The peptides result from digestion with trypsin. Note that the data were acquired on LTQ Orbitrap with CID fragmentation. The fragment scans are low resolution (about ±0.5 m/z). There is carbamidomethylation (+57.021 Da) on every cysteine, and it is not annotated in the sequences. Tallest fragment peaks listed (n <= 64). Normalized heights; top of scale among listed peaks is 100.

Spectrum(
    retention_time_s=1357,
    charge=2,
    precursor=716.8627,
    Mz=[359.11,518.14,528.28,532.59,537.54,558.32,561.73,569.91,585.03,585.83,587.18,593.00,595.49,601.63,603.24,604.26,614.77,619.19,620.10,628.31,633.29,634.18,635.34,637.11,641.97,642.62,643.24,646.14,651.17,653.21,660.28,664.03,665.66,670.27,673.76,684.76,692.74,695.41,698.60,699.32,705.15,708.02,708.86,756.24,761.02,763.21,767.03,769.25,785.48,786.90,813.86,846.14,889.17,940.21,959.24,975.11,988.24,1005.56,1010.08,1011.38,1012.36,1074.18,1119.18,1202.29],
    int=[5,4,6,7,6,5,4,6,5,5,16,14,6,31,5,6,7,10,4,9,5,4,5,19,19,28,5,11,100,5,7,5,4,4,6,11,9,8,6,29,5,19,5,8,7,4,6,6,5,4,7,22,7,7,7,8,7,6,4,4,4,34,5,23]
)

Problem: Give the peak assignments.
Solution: 359.11 (y3 +QVI); 587.18 (y5 +EV); 1119.18 (y10); 518.14 (b5); 646.14 (b6 +Q); 846.14 (b8 +AE); 975.11 (b9 +E); 1074.18 (b10 +V); 1202.29 (b11 +Q); 601.63 (b11²⁺); 651.17 (b12²⁺ +V); 769.25 (y7-H2O)

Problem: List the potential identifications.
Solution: GQKGM[Oxidation]QAEEVQVI
ID confidence: confident, 99%
Close rivals: none

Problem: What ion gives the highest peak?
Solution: mz=651.17; ion=b12²⁺; description=the first 12 residues (GQKGMQAEEVQV), charge 2+

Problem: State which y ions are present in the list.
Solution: y3, y5 and y10.

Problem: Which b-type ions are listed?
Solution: b5, b6, b8, b9, b10, b11 and b12.